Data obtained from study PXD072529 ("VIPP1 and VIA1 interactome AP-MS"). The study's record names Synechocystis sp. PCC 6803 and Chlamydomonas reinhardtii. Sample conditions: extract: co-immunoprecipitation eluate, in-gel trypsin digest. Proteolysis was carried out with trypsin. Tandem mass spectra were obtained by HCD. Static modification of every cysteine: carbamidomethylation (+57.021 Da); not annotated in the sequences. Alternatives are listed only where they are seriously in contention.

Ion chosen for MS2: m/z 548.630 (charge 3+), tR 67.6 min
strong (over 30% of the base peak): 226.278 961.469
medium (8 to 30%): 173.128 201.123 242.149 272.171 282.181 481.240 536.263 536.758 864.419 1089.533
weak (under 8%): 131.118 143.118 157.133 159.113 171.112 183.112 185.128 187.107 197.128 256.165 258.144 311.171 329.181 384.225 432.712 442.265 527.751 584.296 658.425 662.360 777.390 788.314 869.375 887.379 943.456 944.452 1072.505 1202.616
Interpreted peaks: 143.118 (internal VA-CO), 157.133 (internal AL-CO), 159.113 (internal SV-CO), 171.112 (internal VA), 173.128 (a2), 183.112 (b2-H2O), 185.128 (internal AL), 187.107 (internal SV), 201.123 (b2), 242.149 (internal LQ), 256.165 (internal AAL), 258.144 (internal SVA), 272.171 (y2), 282.181 (b3-H2O), 329.181 (internal SVAA), 384.225 (internal AALQ), 432.712 (y7++), 442.265 (b5), 481.240 (y8++), 536.263 (y9-H2O++), 536.758 (y9-NH3++), 662.360 (y5), 777.390 (y6), 864.419 (y7), 943.456 (y8-H2O), 944.452 (y8-NH3), 961.469 (y8), 1072.505 (y9-NH3), 1089.533 (y9), 1202.616 (y10)
Likeliest peptide: ISVAALQPSDDFKPR
Conf.: 0.99
Other contenders: n/a
Formula: C73H118N20O23 | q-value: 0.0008 | Measured neutral mass: 1642.868 Da | Specificity: one end was not made by the enzyme | Residues whose order the peaks leave open: I1-S2, V3-A5, D11-K13, P14-R15